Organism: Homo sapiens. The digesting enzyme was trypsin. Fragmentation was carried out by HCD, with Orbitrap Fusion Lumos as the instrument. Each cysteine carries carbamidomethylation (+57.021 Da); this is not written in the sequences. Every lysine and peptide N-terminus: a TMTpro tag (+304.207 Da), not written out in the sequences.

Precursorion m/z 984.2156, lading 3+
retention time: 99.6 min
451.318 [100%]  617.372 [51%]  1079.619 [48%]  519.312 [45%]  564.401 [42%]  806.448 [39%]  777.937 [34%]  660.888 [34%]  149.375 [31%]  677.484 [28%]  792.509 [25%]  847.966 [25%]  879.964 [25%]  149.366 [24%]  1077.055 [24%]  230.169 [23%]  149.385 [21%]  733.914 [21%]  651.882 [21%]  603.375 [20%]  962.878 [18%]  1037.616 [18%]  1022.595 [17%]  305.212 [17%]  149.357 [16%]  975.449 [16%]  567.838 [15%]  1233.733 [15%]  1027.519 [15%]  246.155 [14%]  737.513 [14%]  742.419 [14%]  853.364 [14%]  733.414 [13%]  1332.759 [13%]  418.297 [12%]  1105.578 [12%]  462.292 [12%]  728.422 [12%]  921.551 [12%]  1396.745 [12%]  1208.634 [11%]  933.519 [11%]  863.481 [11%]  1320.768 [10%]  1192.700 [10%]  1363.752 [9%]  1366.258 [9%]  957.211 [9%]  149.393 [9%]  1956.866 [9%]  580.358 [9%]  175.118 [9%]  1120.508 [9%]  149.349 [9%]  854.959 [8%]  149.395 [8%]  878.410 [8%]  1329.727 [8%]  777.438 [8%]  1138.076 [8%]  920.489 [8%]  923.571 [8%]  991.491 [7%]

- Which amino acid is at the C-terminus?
  K (lysine).

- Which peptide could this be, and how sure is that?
  KGENPVSYAGM[+15.9949]LGTEDLLK - firm

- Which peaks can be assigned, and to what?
  m/z 451.318: y(1)
m/z 564.401: y(2)
m/z 677.484: y(3)
m/z 792.509: y(4)
m/z 921.551: y(5)
m/z 1022.595: y(6)
m/z 1079.619: y(7)
m/z 1192.700: y(8)
m/z 737.513: b(1)
m/z 923.571: b(3)
m/z 462.292: b(3)^2
m/z 1037.616: b(4)
m/z 519.312: b(4)^2
m/z 567.838: b(5)^2
m/z 1233.733: b(6)
m/z 617.372: b(6)^2
m/z 1320.768: b(7)
m/z 660.888: b(7)^2
m/z 742.419: b(8)^2
m/z 777.937: b(9)^2
m/z 806.448: b(10)^2
m/z 879.964: b(11)^2
m/z 1332.759: y(10)-CH4SO
m/z 651.882: b(7)-H2O^2
m/z 733.414: b(8)-H2O^2
m/z 962.878: parent-CH4SO^3
m/z 305.212: whole tag
m/z 733.914: b(8)-H2O^2 isotope

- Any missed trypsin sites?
  1 (after K1).

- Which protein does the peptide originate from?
  Thioredoxin domain-containing protein 16 (TXNDC16, Q9P2K2), residues 472 to 490.

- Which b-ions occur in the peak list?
  b1, b3, b4, b5, b6, b7, b8, b9, b10 and b11.

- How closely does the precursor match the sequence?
  The deviation from the calculated m/z of 984.2174 is -1.8 ppm.